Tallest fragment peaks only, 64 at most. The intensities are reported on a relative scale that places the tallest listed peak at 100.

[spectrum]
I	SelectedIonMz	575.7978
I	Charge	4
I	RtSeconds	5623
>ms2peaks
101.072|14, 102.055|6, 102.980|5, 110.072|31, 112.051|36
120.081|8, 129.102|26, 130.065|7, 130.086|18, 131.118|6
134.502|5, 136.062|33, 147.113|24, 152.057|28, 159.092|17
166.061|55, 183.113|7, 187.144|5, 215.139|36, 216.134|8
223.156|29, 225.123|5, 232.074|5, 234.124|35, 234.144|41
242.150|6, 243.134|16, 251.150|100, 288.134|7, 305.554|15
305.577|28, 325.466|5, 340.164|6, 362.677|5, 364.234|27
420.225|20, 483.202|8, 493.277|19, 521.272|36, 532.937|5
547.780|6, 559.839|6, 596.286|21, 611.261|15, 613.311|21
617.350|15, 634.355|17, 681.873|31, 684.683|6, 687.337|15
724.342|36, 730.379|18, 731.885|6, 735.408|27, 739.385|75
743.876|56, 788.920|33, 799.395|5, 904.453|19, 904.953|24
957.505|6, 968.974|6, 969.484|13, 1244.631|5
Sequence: IHLECQVDEDRKVTITWSK, probability 0.99
PTMs: none
Formula: C100H162N28O32S
Theoretical neutral mass: 2299.1631 Da
Precursor error: -0.4 ppm
Bonds covered: 15 of 18
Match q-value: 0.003
Source protein: Titin (Ttn, A2ASS6)
Organism: Mus musculus
Measured neutral mass: 2299.162 Da
Order not fixed by the main ion series: I1-H2, R11-V13
Annotated peaks: 147.113 = y1 | 234.144 = y2 | 420.225 = y3 | 521.272 = y4 | 634.355 = y5 | 735.408 = y6 | 559.839 = y9(2+) | 617.350 = y10(2+) | 681.873 = y11(2+) | 739.385 = y12(2+) | 788.920 = y13(2+) | 904.453 = y15(2+) | 968.974 = y16(2+) | 251.150 = b2 | 364.234 = b3 | 493.277 = b4 | 596.286 = b5 | 724.342 = b6 | 362.677 = b6(2+) | 129.102 = y1-H2O | 130.086 = y1-NH3 | 216.134 = y2-H2O | 730.379 = y12-H2O(2+) | 223.156 = a2 | 187.144 = TI-CO internal | 215.139 = TI internal | 225.123 = LE-H2O internal | 232.074 = CQ internal | 243.134 = LE internal | 288.134 = TW internal | 483.202 = HLEC internal | 101.072 = imm(Q) | 102.055 = imm(E) | 110.072 = imm(H) | 159.092 = imm(W) | 904.953 = y15(2+) M+1 | 969.484 = y16(2+) M+1

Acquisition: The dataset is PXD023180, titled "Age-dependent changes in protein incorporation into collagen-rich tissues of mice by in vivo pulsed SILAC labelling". The sample under study is from Mus musculus. Cleaved with trypsin. The peptide ions were fragmented by HCD.